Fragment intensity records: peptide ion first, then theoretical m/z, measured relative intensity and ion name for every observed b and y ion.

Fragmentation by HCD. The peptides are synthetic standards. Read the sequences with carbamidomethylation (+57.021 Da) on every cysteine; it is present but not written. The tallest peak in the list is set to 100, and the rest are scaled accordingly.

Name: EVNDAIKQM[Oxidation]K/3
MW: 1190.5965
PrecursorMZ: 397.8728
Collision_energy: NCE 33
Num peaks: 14
147.113 34 y1
229.118 3 b2
275.655 22 y4(2+)
294.148 41 y2
332.197 32 y5(2+)
367.715 51 y6(2+)
422.207 44 y3
425.229 54 y7(2+)
482.250 61 y8(2+)
531.784 4 y9(2+)
550.302 100 y4
663.386 39 y5
734.423 25 y6
849.450 9 y7

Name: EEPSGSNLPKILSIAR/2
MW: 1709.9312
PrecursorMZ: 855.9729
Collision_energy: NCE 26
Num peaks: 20
175.119 2 y1
246.156 1 y2
259.092 2 b2
446.272 3 y4
559.356 4 y5
606.377 2 y11(2+)
634.888 4 y12(2+)
672.440 2 y6
678.404 1 y13(2+)
726.930 100 y14(2+)
791.452 4 y15(2+)
814.358 4 b8
897.588 21 y8
1010.672 4 y9
1124.715 2 y10
1152.589 1 b11
1211.747 1 y11
1268.769 2 y12
1355.801 1 y13
1452.853 2 y14

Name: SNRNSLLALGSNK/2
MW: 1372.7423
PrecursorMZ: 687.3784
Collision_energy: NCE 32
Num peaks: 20
147.113 35 y1
261.156 47 y2
348.188 25 y3
358.183 13 b3
393.217 7 b7(2+)
405.209 83 y4
428.735 11 b8(2+)
518.293 47 y5
586.841 7 y11(2+)
589.330 43 y6
672.342 37 b6
702.414 12 y7
785.426 66 b7
815.499 6 y8
856.464 100 b8
969.548 89 b9
1016.573 11 y10
1026.569 50 b10
1113.601 37 b11
1227.644 32 b12

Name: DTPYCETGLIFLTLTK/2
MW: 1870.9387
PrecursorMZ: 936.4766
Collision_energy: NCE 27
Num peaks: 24
147.113 4 y1
217.082 3 b2
248.160 8 y2
314.135 2 b3
361.245 5 y3
462.292 10 y4
477.198 2 b4
575.376 6 y5
637.229 3 b5
698.381 4 y12(2+)
722.445 14 y6
766.271 3 b6
779.913 2 y13(2+)
828.439 100 y14(2+)
835.529 10 y7
878.963 3 y15(2+)
948.613 3 y8
1005.634 19 y9
1037.424 3 b9
1106.682 21 y10
1235.725 18 y11
1395.755 30 y12
1558.819 9 y13
1655.871 4 y14

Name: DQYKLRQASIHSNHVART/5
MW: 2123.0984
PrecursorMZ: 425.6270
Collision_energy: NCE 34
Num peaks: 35
120.066 2 y1
223.640 8 y4(2+)
244.093 26 b2
276.167 7 y2
292.169 23 y5(2+)
307.827 10 y8(3+)
324.671 2 b5(2+)
347.204 100 y3
349.191 5 y6(2+)
392.707 23 y7(2+)
398.211 6 y11(3+)
402.722 1 b6(2+)
407.156 1 b3
446.272 45 y4
447.574 2 b11(3+)
461.236 28 y8(2+)
466.751 8 b7(2+)
476.585 1 b12(3+)
492.931 3 y13(3+)
502.270 3 b8(2+)
514.599 2 b13(3+)
517.778 3 y9(2+)
530.625 22 y14(3+)
545.786 3 b9(2+)
561.294 3 y10(2+)
573.324 13 y15(3+)
583.331 9 y5
596.813 1 y11(2+)
602.328 1 b10(2+)
627.678 1 y16(3+)
670.857 2 b11(2+)
697.374 6 y6
714.373 1 b12(2+)
771.395 2 b13(2+)
784.406 9 y7

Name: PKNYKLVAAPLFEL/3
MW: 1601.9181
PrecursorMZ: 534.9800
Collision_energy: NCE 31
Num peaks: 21
132.102 100 y1
226.155 12 b2
261.145 10 y2
340.198 5 b3
408.213 4 y3
422.258 4 b7(2+)
457.777 5 b8(2+)
493.295 42 b9(2+)
503.261 4 b4
541.821 82 b10(2+)
598.364 86 b11(2+)
618.350 3 y5
631.356 5 b5
671.898 34 b12(2+)
736.419 17 b13(2+)
744.440 6 b6
760.424 3 y7
843.509 10 b7
914.546 8 b8
985.583 29 b9
1195.720 11 b11

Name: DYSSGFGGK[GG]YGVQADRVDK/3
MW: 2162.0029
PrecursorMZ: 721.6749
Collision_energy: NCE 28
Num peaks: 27
147.113 4 y1
262.140 4 y2
279.098 33 b2
361.208 2 y3
366.130 11 b3
416.220 3 y7(2+)
465.754 1 y8(2+)
494.265 3 y9(2+)
510.183 1 b5
517.309 8 y4
575.796 3 y10(2+)
632.336 4 y5
696.865 5 y11(2+)
703.373 12 y6
725.376 14 y12(2+)
753.887 51 y13(2+)
827.421 25 y14(2+)
831.432 17 y7
855.932 56 y15(2+)
899.448 55 y16(2+)
930.500 3 y8
942.964 100 y17(2+)
987.522 13 y9
1024.495 1 y18(2+)
1150.585 13 y10
1449.745 1 y12
1506.766 2 y13

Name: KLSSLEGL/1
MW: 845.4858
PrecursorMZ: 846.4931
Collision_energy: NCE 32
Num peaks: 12
132.102 6 y1
189.123 5 y2
242.186 20 b2
318.166 15 y3
329.218 39 b3
416.250 21 b4
431.250 10 y4
529.334 70 b5
605.314 16 y6
658.377 100 b6
715.398 30 b7
718.398 7 y7